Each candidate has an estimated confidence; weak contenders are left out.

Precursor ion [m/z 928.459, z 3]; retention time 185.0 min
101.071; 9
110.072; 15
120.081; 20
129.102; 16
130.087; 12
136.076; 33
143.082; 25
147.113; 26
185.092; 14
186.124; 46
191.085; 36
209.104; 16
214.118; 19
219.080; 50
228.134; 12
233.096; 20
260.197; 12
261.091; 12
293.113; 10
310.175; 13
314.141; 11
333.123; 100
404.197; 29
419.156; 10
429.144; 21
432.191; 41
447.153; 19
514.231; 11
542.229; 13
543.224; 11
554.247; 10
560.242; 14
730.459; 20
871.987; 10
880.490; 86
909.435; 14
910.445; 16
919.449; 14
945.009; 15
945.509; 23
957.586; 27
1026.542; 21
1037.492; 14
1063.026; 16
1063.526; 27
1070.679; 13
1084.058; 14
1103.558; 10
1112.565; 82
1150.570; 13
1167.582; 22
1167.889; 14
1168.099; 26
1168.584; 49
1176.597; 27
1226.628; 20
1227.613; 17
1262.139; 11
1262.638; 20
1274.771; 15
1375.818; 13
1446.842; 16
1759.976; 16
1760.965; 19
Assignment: SMNVQGDYEPTDATGFININSLRLK
Estimated confidence: 0.99
Competing matches: -
Modifications: none
Bonds covered: 16 of 24
Protein's organism: Homo sapiens
Residues whose order the peaks leave open: S1-M2, P10-D12, G15-F16, N18-I19, N20-R23
Ion assignments:
101.071	immonium Q
120.081	immonium F
129.102	y1-H2O+
130.087	y1-NH3+
136.076	immonium Y
147.113	y1+
186.124	NV-CO internal
191.085	a2+
214.118	NV internal
219.080	b2+
228.134	VQ internal
260.197	y2+
293.113	YE internal
333.123	b3+
404.197	a4+
432.191	b4+
543.224	b5-NH3+
730.459	y6+
880.490	y16++
945.009	y17++
945.509	y17++ M+1
957.586	y8+
1026.542	y18++
1070.679	y9+
1084.058	y19++
1103.558	y20-H2O++
1112.565	y20++
1167.582	y21-H2O++
1176.597	y21++
1274.771	y11+
1375.818	y12+
1446.842	y13+
1759.976	y16+
1760.965	y16+ M+1

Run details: Sample from Homo sapiens. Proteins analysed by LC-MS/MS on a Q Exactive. Experimental condition: method: Q Exactive, LC-MS/MS. MS2 fragmentation method: HCD.